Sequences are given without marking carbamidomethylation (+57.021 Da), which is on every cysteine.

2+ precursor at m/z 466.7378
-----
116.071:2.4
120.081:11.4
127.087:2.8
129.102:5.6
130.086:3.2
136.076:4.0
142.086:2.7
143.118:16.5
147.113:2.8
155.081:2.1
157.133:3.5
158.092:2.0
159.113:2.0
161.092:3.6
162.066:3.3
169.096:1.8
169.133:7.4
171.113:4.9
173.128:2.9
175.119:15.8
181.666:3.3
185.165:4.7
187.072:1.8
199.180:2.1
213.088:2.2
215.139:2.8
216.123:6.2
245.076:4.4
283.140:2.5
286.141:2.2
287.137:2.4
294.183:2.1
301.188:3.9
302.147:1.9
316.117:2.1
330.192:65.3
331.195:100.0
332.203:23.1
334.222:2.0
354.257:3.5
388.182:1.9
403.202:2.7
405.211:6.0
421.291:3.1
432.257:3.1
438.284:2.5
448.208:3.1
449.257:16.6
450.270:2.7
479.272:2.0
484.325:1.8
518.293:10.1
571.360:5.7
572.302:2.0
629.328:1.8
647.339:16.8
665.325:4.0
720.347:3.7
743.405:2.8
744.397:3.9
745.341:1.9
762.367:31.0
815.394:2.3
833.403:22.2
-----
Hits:
* VADELTER, near certain
PTMs: none; Precursor mass error: -0.0 ppm; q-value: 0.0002; Protein: RNA helicase (rhlE, O05855); Precursor neutral mass: 931.461 Da
Peak assignments: y(1) (175.119) | y(3) (405.211) | y(4) (518.293) | y(5) (647.339) | y(6) (762.367) | y(7) (833.403) | b(2) (171.113) | b(3) (286.141) | y(1)-NH3 (158.092) | y(2)-NH3 (287.137) | y(3)-NH3 (388.182) | y(5)-H2O (629.328) | y(6)-NH3 (745.341) | y(7)-H2O (815.394) | a(2) (143.118) | ADE internal (316.117)

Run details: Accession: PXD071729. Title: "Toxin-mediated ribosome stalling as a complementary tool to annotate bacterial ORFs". The sample was prepared from Mycobacterium tuberculosis H37Rv. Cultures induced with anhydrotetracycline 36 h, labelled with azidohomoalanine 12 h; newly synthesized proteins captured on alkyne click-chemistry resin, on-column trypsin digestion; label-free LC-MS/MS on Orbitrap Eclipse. Enzyme used for proteolysis: trypsin. Source instrument: Orbitrap Eclipse.